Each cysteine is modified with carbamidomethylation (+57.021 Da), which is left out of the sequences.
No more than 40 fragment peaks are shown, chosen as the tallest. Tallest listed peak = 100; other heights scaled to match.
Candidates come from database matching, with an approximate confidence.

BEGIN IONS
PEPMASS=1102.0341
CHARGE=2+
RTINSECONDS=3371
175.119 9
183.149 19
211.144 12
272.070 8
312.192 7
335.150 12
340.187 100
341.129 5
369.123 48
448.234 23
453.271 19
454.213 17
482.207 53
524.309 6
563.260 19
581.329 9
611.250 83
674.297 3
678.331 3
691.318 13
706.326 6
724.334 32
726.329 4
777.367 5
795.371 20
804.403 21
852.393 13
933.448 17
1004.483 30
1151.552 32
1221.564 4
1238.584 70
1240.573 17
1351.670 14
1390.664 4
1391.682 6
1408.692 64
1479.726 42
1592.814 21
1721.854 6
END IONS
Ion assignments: 175.119 (y1 +R); 335.150 (y2 +C); 448.234 (y3 +L); 563.260 (y4 +D); 691.318 (y5 +Q); 804.403 (y6 +L); 933.448 (y7 +E); 1004.483 (y8 +A); 1151.552 (y9 +F); 1238.584 (y10 +S); 1351.670 (y11 +L); 1408.692 (y12 +G); 1479.726 (y13 +A); 1592.814 (y14 +L); 1721.854 (y15 +E); 272.070 (b2 +CQ(-nh3)); 369.123 (b3 +P); 482.207 (b4 +L); 611.250 (b5 +E); 724.334 (b6 +L); 795.371 (b7 +A); 852.393 (b8 +G); 674.297 (y5-17); 1221.564 (y10-17); 706.326 (b6-18); 777.367 (b7-18); 341.129 (a3); 454.213 (a4); 183.149 (internal PL-28); 211.144 (internal PL); 340.187 (internal PLE); 453.271 (internal PLEL); 524.309 (internal PLELA); 581.329 (internal PLELAG)
Top hit: CQ(-nh3)PLELAGLSFAELQDLCR - moderate
Precursor neutral mass: 2202.054 Da

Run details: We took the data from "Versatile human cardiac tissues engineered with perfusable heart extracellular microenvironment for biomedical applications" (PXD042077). This sample is of Sus scrofa domesticus origin. Digestion of the proteins employed trypsin. MS/MS on Q Exactive HF, fragmentation by HCD.